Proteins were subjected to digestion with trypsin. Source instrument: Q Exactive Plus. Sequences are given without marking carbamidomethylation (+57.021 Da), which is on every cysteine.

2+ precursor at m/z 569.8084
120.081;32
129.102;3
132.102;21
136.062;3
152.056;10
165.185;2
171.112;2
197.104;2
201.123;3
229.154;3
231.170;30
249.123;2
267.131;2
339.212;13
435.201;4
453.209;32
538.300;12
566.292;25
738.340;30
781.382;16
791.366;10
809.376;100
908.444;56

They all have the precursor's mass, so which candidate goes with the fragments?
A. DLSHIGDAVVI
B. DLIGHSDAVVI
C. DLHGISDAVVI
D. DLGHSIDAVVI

Option A.

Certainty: 0.99
Peak labels:
* 809.376 = b8
* 908.444 = b9
* 453.209 = b4
* 231.170 = y2
* 738.340 = b7
* 566.292 = b5
* 132.102 = y1
* 781.382 = a8
* 538.300 = a5
* 791.366 = b8-18
* 435.201 = b4-18
* 201.123 = a2
* 171.112 = IG internal